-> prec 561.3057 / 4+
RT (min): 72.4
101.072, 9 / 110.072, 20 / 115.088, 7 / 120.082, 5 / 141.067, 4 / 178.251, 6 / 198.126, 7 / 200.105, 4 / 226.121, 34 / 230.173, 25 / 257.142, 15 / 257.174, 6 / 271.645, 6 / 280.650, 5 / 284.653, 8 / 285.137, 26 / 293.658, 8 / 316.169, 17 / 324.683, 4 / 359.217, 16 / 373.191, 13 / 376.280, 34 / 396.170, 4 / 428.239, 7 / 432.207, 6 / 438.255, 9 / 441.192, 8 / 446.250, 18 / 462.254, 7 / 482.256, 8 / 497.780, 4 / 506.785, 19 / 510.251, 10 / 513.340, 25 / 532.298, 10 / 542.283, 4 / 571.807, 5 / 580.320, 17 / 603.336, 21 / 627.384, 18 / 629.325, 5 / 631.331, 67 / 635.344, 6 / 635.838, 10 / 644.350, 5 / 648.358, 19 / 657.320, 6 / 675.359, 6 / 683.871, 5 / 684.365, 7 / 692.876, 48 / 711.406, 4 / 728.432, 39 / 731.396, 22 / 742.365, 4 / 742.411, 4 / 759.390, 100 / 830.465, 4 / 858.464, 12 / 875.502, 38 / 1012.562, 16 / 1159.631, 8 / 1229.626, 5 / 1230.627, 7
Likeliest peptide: [+229.1629]-ESNAQVPQFHFTNHK[+229.1629]
Chance of being right: 0.99
Alternatives: none found
Molecular formula: C95[13C]8H154N26[15N]2O28 | Mass error: +10.7 ppm | Bond coverage: 13 of 14 | Taxon: Desulfitobacterium hafniense | Measured neutral mass: 2241.194 Da
Assignments: Imm-Q at 101.072, Imm-H at 110.072, Imm-F at 120.082, internal-PQ-CO at 198.126, internal-AQ at 200.105, internal-PQ at 226.121, cleaved tag at 230.173, internal-FH-CO at 257.142, y2^2 at 257.174, internal-FH at 285.137, b1 at 359.217, internal-PQF at 373.191, y1 at 376.280, b2-H2O at 428.239, internal-FHF at 432.207, y5^2 at 438.255, b2 at 446.250, y9^3 at 462.254, y6-H2O^2 at 497.780, y6^2 at 506.785, internal-PQFH at 510.251, y2 at 513.340, a3 at 532.298, b3-H2O at 542.283, y7-NH3^2 at 571.807, y7^2 at 580.320, a4 at 603.336, y3 at 627.384, b4 at 631.331, y8-H2O^2 at 635.344, y8-NH3^2 at 635.838, y8^2 at 644.350, internal-PQFHF at 657.320, y9-H2O^2 at 683.871, y9-NH3^2 at 684.365, y9^2 at 692.876, y4-NH3 at 711.406, y4 at 728.432, a5 at 731.396, b5-NH3 at 742.365, y10^2 at 742.411, b5 at 759.390, a6 at 830.465, b6 at 858.464, y5 at 875.502, y6 at 1012.562, y7 at 1159.631

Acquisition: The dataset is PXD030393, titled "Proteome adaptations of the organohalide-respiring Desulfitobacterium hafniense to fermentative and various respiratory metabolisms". Source species: Desulfitobacterium hafniense DCB-2. Conditions of this sample: strain: DCB-2; material: cells; extract: OFF-Gel peptide fraction; fraction: 10. enzyme=trypsin. For these measurements the instrument was Orbitrap Fusion Lumos and fragmentation was done by HCD.